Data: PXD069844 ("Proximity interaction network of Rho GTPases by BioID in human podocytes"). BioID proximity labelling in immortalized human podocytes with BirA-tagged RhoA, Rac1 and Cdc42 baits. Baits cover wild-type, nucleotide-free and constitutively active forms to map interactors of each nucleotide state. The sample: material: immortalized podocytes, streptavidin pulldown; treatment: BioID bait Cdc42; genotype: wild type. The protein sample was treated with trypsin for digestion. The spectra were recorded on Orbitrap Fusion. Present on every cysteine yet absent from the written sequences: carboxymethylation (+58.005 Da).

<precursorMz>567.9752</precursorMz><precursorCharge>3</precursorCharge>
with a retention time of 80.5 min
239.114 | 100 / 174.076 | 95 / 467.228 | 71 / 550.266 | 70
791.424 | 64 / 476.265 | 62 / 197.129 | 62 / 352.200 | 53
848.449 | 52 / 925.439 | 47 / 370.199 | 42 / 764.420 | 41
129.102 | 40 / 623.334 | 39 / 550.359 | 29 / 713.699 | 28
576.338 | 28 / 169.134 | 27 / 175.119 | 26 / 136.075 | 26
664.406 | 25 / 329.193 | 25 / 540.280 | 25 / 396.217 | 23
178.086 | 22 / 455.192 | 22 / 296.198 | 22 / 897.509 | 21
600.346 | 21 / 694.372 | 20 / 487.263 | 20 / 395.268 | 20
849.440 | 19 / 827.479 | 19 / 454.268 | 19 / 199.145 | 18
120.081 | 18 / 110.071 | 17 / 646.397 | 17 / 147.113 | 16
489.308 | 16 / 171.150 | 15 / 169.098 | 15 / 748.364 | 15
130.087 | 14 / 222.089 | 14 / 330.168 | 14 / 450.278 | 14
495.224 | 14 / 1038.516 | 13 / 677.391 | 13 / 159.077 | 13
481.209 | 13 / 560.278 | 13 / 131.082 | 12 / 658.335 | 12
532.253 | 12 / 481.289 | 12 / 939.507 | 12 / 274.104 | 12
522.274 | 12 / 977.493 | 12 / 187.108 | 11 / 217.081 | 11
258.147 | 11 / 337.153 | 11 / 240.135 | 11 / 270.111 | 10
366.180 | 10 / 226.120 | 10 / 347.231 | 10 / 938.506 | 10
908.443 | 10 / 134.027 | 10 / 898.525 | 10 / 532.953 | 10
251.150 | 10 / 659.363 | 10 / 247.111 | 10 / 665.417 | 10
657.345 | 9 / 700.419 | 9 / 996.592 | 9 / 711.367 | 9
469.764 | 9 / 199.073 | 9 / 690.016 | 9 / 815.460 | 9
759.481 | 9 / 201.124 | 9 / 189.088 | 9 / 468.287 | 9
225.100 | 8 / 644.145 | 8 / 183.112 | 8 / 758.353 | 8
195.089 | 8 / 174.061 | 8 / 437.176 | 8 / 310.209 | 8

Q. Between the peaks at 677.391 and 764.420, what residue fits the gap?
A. Gap of 87.029 observed, consistent with residue mass 87.032 for serine (S).

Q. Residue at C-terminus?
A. It is lysine (K).

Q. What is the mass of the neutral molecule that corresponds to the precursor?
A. In daltons, 1700.904, from (m/z − 1.00728) × 3.

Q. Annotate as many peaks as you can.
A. y1-H2O+ (129.10) | y1-NH3+ (130.09) | y1+ (147.11) | b3-H2O++ (169.10) | y4-NH3++ (201.12) | b2-H2O+ (240.14) | b2+ (258.15) | y3+ (347.23) | b4-H2O+ (450.28) | b4+ (468.29) | b8++ (469.76) | y5+ (489.31) | y6+ (576.34) | b6-H2O+ (646.40) | b6+ (664.41) | y7+ (677.39) | b7-H2O+ (759.48) | y8+ (764.42) | y9+ (925.44) | b8+ (938.51) | b8+ iso1 (939.51) | y10+ (1038.52)

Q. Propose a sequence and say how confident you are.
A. EKPLPVICSTSAASLK
Confidence: very strong

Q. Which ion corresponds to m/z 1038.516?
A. m/z: 1038.516 | Ion: y10+ | Description: the last 10 residues (ICSTSAASLK), charge 1+

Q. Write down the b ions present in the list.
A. b2, b4, b6 and b8.

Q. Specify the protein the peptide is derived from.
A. Sex comb on midleg-like protein 2 (SCML2, Q9UQR0), residues 317 to 332.